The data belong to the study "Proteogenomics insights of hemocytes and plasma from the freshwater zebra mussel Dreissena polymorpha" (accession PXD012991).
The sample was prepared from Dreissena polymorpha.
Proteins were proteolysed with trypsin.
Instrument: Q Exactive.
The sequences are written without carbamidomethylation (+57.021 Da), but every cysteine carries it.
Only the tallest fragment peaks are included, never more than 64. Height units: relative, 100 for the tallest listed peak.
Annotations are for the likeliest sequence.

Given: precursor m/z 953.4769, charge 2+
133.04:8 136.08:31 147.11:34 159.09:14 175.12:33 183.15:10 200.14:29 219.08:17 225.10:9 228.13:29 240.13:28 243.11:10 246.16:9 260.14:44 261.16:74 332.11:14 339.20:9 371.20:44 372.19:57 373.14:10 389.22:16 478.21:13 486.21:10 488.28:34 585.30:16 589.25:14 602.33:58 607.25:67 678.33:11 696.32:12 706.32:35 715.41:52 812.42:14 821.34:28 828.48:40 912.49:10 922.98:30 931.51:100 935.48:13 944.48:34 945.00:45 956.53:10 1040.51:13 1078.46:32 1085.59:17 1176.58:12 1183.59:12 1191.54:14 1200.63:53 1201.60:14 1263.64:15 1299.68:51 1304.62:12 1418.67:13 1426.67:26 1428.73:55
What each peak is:
147.11 y(1) +K
261.16 y(2) +N
389.22 y(3) +Q
488.28 y(4) +V
602.33 y(5) +N
715.41 y(6) +L
828.48 y(7) +L
956.53 y(8) +Q
1085.59 y(9) +E
1200.63 y(10) +D
1299.68 y(11) +V
1428.73 y(12) +E
219.08 b(2) +MS
478.21 b(4) +MK
607.25 b(5) +E
706.32 b(6) +V
821.34 b(7) +D
1078.46 b(9) +EQ
1191.54 b(10) +L
1304.62 b(11) +L
1418.67 b(12) +N
371.20 y(3)-H2O
372.19 y(3)-NH3
585.30 y(5)-NH3
1183.59 y(10)-NH3
332.11 b(3)-H2O
589.25 b(5)-H2O
678.33 a(6)
944.48 p-H2O 2+
200.14 LN-CO internal
228.13 LN internal
243.11 QN internal
260.14 MK internal
373.14 DEQ internal
Leading candidate: MSMKEVDEQLLNVQNK (prob. 50%); else MSMKEVDEQILNVQNK (prob. 50%)